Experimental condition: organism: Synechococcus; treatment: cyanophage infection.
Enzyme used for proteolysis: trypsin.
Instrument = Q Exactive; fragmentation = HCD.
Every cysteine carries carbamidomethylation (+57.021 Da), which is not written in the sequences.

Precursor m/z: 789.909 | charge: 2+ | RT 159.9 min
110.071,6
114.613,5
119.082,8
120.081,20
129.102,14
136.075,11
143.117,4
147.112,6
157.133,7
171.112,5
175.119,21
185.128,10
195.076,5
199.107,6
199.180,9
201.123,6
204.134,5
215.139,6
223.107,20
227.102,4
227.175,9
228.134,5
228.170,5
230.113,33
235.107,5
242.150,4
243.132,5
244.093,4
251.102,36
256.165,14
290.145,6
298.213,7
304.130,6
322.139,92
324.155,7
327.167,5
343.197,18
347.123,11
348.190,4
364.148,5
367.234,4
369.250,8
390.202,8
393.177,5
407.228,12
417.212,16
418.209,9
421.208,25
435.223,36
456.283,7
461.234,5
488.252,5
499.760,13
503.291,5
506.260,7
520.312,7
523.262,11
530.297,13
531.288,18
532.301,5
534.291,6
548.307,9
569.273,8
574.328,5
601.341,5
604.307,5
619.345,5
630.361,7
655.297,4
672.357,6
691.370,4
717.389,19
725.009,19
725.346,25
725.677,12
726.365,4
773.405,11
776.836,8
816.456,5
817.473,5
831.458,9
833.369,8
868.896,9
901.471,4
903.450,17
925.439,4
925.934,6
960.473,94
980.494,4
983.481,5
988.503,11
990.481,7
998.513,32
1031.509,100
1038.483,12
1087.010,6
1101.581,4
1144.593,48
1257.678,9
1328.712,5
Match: SYALLAGDASVLQDR [0.99]
Explained intensity: 54%
Cleavages seen: 11 of 14
Measured neutral mass: 1577.803 Da
Residues whose order the peaks leave open: S1-Y2, D8-A9, L12-Q13
Fragment ions: [(1031.51, "y10"), (960.47, "y9"), (322.14, "b3"), (1144.59, "y11"), (251.10, "b2"), (435.22, "b4"), (175.12, "y1"), (223.11, "a2"), (717.39, "y6"), (531.29, "y4"), (903.45, "y8"), (417.21, "b4-H2O"), (530.30, "b5-H2O"), (407.23, "a4"), (136.08, "immonium Y"), (185.13, "int AL"), (199.18, "int LL-CO"), (227.18, "int LL"), (1257.68, "y12"), (548.31, "b5"), (369.25, "int ALLA"), (520.31, "a5"), (630.36, "y5"), (157.13, "int AL-CO"), (298.21, "int ALL"), (290.15, "y2"), (304.13, "b3-H2O"), (619.35, "b6"), (1328.71, "y13"), (235.11, "int YA"), (242.15, "int LQ"), (244.09, "int QD"), (348.19, "int YAL")]